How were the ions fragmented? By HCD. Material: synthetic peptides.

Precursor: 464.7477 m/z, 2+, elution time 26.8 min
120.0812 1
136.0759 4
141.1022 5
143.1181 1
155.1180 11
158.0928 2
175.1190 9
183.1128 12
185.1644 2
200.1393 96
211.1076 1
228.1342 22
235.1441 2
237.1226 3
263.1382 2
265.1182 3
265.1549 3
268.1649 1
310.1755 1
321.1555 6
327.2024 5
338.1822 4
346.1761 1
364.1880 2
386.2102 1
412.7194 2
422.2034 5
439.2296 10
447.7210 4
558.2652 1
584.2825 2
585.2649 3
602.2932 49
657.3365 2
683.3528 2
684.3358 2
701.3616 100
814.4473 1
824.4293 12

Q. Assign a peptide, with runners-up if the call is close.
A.
1) NIVYTYR | secure

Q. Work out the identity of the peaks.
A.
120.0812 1 unknown
136.0759 4 Imm-Y
141.1022 5 unknown
143.1181 1 unknown
155.1180 11 unknown
158.0928 2 y1-NH3
175.1190 9 y1
183.1128 12 unknown
185.1644 2 unknown
200.1393 96 a2
211.1076 1 b2-NH3
228.1342 22 b2
235.1441 2 int VY-CO
237.1226 3 int YT-CO
263.1382 2 int VY
265.1182 3 int YT
265.1549 3 unknown
268.1649 1 unknown
310.1755 1 b3-NH3
321.1555 6 y2-NH3
327.2024 5 b3
338.1822 4 y2
346.1761 1 int VYT-H2O
364.1880 2 int VYT
386.2102 1 unknown
412.7194 2 unknown
422.2034 5 y3-NH3
439.2296 10 y3
447.7210 4 unknown
558.2652 1 unknown
584.2825 2 y4-H2O
585.2649 3 y4-NH3
602.2932 49 y4
657.3365 2 unknown
683.3528 2 y5-H2O
684.3358 2 y5-NH3
701.3616 100 y5
814.4473 1 y6
824.4293 12 unknown

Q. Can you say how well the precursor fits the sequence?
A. The calculated m/z comes out at 464.7480, for an error of -0.6 ppm.

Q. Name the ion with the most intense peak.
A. Identity of m/z 701.3616: y5 - the last 5 residues (VYTYR), charge 1+.

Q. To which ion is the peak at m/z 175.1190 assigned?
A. Identity of m/z 175.1190: y1 - the last residue (R), charge 1+.